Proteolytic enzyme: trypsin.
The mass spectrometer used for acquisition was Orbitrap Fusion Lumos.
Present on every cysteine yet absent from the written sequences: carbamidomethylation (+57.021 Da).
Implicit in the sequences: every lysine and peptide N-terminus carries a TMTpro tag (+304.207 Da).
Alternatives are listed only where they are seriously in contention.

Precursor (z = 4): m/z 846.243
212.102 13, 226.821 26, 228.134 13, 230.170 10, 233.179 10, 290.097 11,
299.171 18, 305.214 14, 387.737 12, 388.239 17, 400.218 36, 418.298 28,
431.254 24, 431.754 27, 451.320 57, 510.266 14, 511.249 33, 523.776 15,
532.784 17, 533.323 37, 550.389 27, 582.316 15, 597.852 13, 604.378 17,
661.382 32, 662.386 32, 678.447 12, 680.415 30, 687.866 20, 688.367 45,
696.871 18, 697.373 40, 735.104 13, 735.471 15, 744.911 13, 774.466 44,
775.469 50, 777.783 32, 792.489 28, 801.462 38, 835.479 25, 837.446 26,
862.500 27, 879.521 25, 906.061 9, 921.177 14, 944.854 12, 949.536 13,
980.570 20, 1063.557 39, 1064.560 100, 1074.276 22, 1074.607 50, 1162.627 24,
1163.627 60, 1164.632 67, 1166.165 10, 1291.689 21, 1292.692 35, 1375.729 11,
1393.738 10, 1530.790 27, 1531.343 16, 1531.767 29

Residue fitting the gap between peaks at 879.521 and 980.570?
The interval measures 101.049 and matches threonine (T), residue mass 101.048.

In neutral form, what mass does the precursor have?
From (m/z − 1.00728) × 4 we get 3380.943 Da.

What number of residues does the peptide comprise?
Residue count: 21.

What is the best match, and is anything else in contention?
KAQEELAKVEYEATSGGGAVK (prob. 99%)

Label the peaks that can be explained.
y10-NH3 13C = 1164.632; y10-NH3 = 1163.627; y1 = 451.320; y6-NH3 = 775.469; b13+++ = 801.462; b12+++ = 777.783; b10+++ = 680.415; y6 = 792.489; y7-NH3 = 862.500; y2 = 550.389; y7-NH3++ = 431.754; y7 = 879.521; y8 = 980.570; b8+++ = 604.378; y6-NH3++ = 388.239; y5 = 735.471; y10-NH3++ = 582.316; b18+++ = 921.177; whole tag = 305.214; b5++ = 597.852; GAV internal = 228.134; y4 = 678.447; b19+++ = 944.854; b12++ = 1166.165; b8++ = 906.061

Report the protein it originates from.
Nucleoid-associated protein Bd3732 (Bd3732, Q6MH31), residues 24 to 44.